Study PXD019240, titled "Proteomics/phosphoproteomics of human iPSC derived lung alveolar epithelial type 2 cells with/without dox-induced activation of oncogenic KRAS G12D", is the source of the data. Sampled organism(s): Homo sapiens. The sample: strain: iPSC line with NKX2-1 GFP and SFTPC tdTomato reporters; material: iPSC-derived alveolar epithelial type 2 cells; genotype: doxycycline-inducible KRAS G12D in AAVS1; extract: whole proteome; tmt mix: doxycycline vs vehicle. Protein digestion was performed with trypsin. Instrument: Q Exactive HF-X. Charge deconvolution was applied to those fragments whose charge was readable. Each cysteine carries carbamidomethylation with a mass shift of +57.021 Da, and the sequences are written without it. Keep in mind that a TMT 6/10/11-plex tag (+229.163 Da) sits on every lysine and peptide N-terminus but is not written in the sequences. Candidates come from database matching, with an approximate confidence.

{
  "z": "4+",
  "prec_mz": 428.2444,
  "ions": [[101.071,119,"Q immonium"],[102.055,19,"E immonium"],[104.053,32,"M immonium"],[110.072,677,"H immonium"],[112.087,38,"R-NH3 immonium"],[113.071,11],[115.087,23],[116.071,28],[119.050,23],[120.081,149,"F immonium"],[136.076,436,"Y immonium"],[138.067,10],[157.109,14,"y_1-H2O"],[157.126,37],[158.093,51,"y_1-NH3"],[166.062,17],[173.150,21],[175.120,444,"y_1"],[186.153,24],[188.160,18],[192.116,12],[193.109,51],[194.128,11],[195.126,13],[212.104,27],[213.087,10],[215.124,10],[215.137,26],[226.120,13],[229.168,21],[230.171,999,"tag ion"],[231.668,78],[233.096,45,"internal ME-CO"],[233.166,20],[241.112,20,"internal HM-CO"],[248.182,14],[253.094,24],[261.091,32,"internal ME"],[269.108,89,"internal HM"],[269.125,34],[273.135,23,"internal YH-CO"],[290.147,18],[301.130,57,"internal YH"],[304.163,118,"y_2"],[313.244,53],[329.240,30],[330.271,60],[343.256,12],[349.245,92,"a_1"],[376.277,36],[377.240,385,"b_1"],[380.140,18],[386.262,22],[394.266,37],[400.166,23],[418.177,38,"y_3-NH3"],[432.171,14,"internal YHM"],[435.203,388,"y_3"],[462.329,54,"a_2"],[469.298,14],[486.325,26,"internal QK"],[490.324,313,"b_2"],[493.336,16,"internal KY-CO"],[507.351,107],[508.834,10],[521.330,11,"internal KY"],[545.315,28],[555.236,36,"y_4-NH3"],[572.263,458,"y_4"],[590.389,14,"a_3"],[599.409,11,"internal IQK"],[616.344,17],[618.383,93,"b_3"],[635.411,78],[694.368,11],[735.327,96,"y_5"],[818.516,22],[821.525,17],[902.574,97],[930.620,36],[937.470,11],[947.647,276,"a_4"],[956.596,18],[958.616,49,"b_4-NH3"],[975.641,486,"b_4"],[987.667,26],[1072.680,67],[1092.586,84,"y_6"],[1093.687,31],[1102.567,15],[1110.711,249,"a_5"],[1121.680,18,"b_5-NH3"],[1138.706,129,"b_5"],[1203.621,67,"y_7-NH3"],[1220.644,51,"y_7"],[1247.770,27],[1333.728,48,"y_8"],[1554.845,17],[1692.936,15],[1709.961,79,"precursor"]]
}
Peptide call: FIQKYHMER (near certain)
Calculated monoisotopic mass: 1708.9489 Da; Precursor error: -0.2 ppm; Explained intensity: 82%; Backbone bonds with an ion: 8 of 8; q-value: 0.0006